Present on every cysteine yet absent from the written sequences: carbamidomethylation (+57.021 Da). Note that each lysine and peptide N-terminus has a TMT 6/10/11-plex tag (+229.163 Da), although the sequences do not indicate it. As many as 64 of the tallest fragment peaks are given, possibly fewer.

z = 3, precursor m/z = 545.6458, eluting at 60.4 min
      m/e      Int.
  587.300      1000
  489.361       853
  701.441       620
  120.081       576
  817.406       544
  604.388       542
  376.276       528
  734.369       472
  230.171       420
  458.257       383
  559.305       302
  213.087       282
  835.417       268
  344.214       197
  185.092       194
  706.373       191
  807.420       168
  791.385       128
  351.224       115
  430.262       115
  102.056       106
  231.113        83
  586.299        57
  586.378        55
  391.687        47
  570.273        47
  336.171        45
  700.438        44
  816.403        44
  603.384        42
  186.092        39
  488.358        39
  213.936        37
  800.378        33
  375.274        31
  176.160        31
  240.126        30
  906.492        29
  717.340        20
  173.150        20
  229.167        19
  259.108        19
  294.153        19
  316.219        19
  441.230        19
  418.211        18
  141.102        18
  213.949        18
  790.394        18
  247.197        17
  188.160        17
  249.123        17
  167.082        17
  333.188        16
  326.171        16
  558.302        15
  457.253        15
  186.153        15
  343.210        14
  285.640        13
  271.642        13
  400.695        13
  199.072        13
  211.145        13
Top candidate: NNEFTVPDLK [firm, 99%]
Mods: only the fixed ones
Molecular formula: C68[13C]8H121N15[15N]2O22
Theoretical neutral mass: 1633.9081 Da
Backbone bonds with an ion: 9 of 9
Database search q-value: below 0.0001
Taxon: Mus musculus
Stretches of unproven order: none
Ions assigned: 587.300: b3, 489.361: y2, 701.441: y4, 120.081: Imm-F, 817.406: b5-18, 604.388: y3, 376.276: y1, 734.369: b4, 230.171: cleaved tag, 458.257: b2, 559.305: a3, 213.087: int(PD), 835.417: b5, 344.214: b1, 185.092: int(PD-28), 706.373: a4, 807.420: a5, 351.224: y4^2+, 430.262: a2, 102.056: Imm-E, 231.113: int(FT-18), 586.378: y3-18, 570.273: b3-17, 717.340: b4-17, 316.219: a1, 441.230: b2-17, 249.123: int(FT), 326.171: int(PDL)

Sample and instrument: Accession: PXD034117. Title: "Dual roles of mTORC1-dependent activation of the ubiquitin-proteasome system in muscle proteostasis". The sample originates from Mus musculus. Proteolysis: trypsin. Instrument | Q Exactive HF.